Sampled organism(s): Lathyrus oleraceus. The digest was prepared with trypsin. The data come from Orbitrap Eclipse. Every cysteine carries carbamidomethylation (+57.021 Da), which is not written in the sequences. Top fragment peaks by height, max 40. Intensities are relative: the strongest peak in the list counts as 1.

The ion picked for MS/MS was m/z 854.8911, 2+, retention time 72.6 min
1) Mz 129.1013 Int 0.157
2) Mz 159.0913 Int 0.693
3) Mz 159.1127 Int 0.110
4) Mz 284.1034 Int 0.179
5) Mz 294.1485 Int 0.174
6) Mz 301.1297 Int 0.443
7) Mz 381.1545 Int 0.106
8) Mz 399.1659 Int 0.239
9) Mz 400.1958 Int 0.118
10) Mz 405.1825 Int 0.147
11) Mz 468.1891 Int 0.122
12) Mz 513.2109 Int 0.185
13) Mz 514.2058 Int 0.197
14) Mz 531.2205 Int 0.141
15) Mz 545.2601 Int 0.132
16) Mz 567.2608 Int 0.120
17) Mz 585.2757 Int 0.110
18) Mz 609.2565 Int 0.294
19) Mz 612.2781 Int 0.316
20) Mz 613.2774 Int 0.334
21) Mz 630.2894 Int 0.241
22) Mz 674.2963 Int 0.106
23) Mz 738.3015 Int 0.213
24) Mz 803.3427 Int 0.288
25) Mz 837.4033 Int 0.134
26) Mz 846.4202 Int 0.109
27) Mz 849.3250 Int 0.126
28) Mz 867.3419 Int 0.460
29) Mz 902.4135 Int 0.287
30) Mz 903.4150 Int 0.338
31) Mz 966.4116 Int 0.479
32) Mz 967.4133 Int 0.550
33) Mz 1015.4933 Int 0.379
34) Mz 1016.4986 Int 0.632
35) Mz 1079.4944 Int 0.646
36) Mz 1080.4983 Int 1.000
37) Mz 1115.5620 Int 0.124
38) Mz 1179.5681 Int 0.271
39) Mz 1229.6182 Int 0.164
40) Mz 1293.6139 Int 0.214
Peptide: ETWNVLVEEGEEM(ox)K [99%]
Modifications: oxidation on M13; Precursor mass error: +0.9 ppm; Matched intensity: 58%; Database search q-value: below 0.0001; Protein match: DUF1995 domain-containing protein (KIW84_057013, A0A9D4X4Q5); Residues: 285-298
Interpreted peaks: 294.1485 is y2, 609.2565 is y5, 738.3015 is y6, 867.3419 is y7, 966.4116 is y8, 1079.4944 is y9, 531.2205 is b4, 630.2894 is b5, 129.1013 is y1-H2O, 405.1825 is y3-H2O, 545.2601 is y5-CH4SO, 674.2963 is y6-CH4SO, 803.3427 is y7-CH4SO, 849.3250 is y7-H2O, 902.4135 is y8-CH4SO, 1015.4933 is y9-CH4SO, 399.1659 is b3-H2O, 513.2109 is b4-H2O, 612.2781 is b5-H2O, 400.1958 is int. WNV, 159.0913 is Imm-W, 967.4133 is y8 13C